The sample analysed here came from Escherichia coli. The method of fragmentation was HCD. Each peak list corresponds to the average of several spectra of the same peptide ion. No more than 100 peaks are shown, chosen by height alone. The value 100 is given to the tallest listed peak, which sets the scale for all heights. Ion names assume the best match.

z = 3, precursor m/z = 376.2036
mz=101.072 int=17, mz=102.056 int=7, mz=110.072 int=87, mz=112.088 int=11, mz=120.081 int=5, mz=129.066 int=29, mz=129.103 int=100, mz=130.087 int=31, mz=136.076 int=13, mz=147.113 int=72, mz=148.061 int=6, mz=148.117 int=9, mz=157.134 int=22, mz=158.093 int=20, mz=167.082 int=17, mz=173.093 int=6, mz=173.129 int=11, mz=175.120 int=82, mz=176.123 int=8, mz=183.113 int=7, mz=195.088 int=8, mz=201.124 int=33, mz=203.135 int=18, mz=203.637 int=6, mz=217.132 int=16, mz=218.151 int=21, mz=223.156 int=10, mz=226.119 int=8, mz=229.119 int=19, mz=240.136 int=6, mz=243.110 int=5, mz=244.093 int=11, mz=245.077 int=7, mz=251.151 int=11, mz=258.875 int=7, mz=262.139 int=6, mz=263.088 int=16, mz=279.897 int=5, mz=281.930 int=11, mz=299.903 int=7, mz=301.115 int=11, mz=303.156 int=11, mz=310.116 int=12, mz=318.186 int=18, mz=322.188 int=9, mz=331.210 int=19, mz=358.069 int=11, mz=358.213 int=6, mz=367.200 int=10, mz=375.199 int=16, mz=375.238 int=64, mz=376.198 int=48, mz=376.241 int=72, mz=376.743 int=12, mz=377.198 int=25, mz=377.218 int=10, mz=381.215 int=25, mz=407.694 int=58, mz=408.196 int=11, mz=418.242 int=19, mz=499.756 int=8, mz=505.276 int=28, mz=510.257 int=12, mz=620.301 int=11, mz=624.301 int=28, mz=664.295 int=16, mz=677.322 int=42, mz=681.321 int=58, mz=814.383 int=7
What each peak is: 175.12 [y1 +R], 331.21 [y3 +GV], 418.24 [y4 +S], 505.28 [y5 +S], 620.30 [y6 +D], 677.32 [y7 +G], 814.38 [y8 +H], 407.69 [y8++], 499.76 [y10++ +AI], 158.09 [y1-NH3], 183.11 [b2-NH3], 217.13 [b4-NH3++], 303.16 [b6-NH3++], 310.12 [int(HGD)], 322.19 [int(AIH)], 110.07 [imm H], 112.09 [imm R-NH3], 176.12 [y1 isotope], 408.20 [y8++ isotope]
Best match: KAIHGDSSGVR (99%)
Theoretical neutral mass: 1125.5891 Da | Residues whose order the peaks leave open: A2-I3, G9-V10